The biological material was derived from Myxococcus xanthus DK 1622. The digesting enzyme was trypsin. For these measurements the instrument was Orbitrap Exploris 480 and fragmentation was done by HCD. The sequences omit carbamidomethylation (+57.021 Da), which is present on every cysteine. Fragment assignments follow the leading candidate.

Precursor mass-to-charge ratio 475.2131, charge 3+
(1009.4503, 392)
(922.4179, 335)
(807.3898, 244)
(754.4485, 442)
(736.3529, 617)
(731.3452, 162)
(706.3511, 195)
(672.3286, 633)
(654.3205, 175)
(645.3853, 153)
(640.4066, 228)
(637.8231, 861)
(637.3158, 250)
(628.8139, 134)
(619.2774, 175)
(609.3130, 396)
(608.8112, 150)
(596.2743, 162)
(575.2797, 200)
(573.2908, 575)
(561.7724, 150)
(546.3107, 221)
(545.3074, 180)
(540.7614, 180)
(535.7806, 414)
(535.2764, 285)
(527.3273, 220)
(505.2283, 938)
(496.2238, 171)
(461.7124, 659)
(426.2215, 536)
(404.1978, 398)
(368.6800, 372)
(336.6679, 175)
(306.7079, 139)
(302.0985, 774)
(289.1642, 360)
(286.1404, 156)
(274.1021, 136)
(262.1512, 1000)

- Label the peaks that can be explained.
  y9 2+ (505.2283); b3 (302.0985); y8 2+ (461.7124); y6 (736.3529); y5 (573.2908); y4 (426.2215); y7 2+ (404.1978); y9 (1009.4503); y6 2+ (368.6800); y3 (289.1642); y8 (922.4179); y7 (807.3898); y9-H2O 2+ (496.2238); y10 2+ (561.7724); a3 (274.1021)

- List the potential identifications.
  DADLSN(deam)AYFHGGR (confident)